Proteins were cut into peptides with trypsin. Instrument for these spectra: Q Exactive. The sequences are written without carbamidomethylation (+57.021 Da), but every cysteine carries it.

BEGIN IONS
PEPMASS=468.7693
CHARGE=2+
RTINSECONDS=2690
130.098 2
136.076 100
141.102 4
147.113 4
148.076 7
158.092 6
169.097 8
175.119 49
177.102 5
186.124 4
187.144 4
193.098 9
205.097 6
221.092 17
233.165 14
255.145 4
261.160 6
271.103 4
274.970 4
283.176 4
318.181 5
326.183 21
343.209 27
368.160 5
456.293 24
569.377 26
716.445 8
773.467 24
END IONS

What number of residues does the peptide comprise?
8 residues long.

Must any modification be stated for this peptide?
Negative.

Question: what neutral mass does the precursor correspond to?
In daltons, 935.524, from (m/z − 1.00728) × 2.

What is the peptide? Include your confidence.
YGFLLPAR, probability 99%

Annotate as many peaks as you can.
136.076 immonium Y; 175.119 y_1; 343.209 y_3; 569.377 y_5; 773.467 y_7; 456.293 y_4; 326.183 y_3-NH3; 221.092 b_2; 233.165 int FL-CO; 193.098 a_2; 716.445 y_6; 169.097 int PA; 158.092 y_1-NH3; 205.097 int GF; 261.160 int FL; 368.160 b_3; 318.181 int GFL; 177.102 int GF-CO; 141.102 int PA-CO

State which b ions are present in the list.
b2 and b3.

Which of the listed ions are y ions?
y1, y3, y4, y5, y6 and y7.